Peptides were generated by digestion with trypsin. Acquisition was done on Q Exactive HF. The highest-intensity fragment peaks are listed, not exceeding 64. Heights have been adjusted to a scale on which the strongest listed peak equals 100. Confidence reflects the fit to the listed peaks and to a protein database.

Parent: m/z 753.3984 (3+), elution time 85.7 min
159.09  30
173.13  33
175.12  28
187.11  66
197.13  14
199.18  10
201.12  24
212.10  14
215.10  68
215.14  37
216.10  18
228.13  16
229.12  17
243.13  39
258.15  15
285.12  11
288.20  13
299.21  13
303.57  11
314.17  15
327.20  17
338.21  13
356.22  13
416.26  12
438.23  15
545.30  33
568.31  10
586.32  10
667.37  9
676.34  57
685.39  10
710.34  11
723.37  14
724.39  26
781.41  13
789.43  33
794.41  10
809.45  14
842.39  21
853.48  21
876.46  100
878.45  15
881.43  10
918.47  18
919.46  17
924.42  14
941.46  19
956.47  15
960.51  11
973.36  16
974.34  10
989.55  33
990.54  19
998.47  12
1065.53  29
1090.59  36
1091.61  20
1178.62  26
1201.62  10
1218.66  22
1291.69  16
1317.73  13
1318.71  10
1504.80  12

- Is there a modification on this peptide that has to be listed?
  No modifications to list.

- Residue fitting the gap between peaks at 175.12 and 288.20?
  With a residue mass of 113.08, leucine or isoleucine (L/I) matches the gap of 113.08.

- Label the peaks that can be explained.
  175.12 [y1 +R] | 288.20 [y2 +L] | 416.26 [y3 +Q] | 545.30 [y4 +E] | 676.34 [y5 +M] | 789.43 [y6 +L] | 876.46 [y7 +S] | 989.55 [y8 +L] | 1090.59 [y9 +T] | 1218.66 [y10 +Q] | 1317.73 [y11 +V] | 215.10 [b2 +DV] | 314.17 [b3 +V] | 842.39 [b8] | 941.46 [b9 +V] | 1201.62 [y10-NH3] | 924.42 [b9-NH3] | 187.11 [a2] | 173.13 [int. LS-CO] | 197.13 [int. TL-H2O] | 201.12 [int. LS] | 215.14 [int. TL] | 228.13 [int. VQ] | 229.12 [int. VE] | 327.20 [int. VVQ]

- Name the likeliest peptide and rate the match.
    DVVENGEVVVQTLSLMEQLR (99%)
Likely interfering peptide: ELLFTVDSSVSQSIGGVILFHETLYQK [z=4] - 243.13 [b2] | 356.22 [b3] | 438.23 [y3] | 781.41 [y6] | 918.47 [y7] | 1065.53 [y8] | 1178.62 [y9]